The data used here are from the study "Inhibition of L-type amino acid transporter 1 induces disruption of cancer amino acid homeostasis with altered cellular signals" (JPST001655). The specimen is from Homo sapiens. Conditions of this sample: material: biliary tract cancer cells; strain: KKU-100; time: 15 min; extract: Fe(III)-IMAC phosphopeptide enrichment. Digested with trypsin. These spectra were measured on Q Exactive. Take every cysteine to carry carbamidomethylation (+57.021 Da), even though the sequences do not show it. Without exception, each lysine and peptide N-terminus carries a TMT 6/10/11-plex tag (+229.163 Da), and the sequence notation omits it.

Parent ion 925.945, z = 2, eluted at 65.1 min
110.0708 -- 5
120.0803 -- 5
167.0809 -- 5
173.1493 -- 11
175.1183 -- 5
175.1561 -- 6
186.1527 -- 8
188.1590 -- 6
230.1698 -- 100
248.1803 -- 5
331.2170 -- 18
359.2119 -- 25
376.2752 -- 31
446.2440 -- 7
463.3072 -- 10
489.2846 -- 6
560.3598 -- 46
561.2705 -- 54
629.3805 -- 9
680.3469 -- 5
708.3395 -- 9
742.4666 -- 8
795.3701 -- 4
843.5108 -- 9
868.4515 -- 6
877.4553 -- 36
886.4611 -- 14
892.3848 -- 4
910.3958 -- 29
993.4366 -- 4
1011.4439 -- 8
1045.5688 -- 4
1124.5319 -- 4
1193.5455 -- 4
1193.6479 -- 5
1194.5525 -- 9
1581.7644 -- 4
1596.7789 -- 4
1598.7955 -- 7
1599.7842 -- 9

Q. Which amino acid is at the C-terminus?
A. Lysine (K)

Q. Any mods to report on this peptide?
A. Yes, as follows: phosphorylation on S9.

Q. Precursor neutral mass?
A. The m/z less the proton mass (1.00728), all multiplied by 2, is 1849.875 Da.

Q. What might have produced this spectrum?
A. ESDFSDTLS[+79.9663]PSK
Reliability: almost certain
Competing matches: n/a

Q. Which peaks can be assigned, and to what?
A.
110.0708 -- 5 [?]
120.0803 -- 5 [imm(F)]
167.0809 -- 5 [?]
173.1493 -- 11 [?]
175.1183 -- 5 [?]
175.1561 -- 6 [?]
186.1527 -- 8 [?]
188.1590 -- 6 [?]
230.1698 -- 100 [intact tag]
248.1803 -- 5 [?]
331.2170 -- 18 [a1]
359.2119 -- 25 [b1]
376.2752 -- 31 [y1]
446.2440 -- 7 [b2]
463.3072 -- 10 [y2]
489.2846 -- 6 [?]
560.3598 -- 46 [y3]
561.2705 -- 54 [b3]
629.3805 -- 9 [y4-H3PO4]
680.3469 -- 5 [a4]
708.3395 -- 9 [b4]
742.4666 -- 8 [y5-H3PO4]
795.3701 -- 4 [b5]
843.5108 -- 9 [y6-H3PO4]
868.4515 -- 6 [?]
877.4553 -- 36 [?]
886.4611 -- 14 [?]
892.3848 -- 4 [b6-H2O]
910.3958 -- 29 [b6]
993.4366 -- 4 [b7-H2O]
1011.4439 -- 8 [b7]
1045.5688 -- 4 [y8-H3PO4]
1124.5319 -- 4 [b8]
1193.5455 -- 4 [b9-H3PO4]
1193.6479 -- 5 [?]
1194.5525 -- 9 [?]
1581.7644 -- 4 [?]
1596.7789 -- 4 [?]
1598.7955 -- 7 [?]
1599.7842 -- 9 [?]